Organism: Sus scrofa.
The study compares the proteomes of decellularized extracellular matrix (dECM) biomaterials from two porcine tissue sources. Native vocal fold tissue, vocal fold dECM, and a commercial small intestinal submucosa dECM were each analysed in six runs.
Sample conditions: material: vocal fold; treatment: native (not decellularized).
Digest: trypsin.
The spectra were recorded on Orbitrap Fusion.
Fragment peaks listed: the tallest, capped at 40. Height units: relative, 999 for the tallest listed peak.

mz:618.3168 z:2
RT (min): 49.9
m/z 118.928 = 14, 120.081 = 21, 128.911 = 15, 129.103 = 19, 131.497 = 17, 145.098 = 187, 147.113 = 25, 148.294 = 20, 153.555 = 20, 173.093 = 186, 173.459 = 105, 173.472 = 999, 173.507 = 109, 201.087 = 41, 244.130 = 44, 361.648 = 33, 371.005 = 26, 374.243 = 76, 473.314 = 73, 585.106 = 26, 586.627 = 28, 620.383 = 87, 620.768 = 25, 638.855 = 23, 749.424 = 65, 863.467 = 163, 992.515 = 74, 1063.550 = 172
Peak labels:
mz,ion
145.098,a2
173.093,b2
1063.550,y9
863.467,y7
620.383,y5
374.243,y3
992.515,y8
473.314,y4
749.424,y6
244.130,b3
201.087,internal AE
147.113,y1
120.081,immonium F
129.103,y1-18
Likeliest peptide: TAAENEFVNLK [very high]
Mods: none
Molecular formula: C54H86N14O19
Calculated mass: 1234.6194 Da
Precursor error: -0.3 ppm
Explained intensity: 46%
Bonds covered: 8 of 10
Observed mass: 1234.619 Da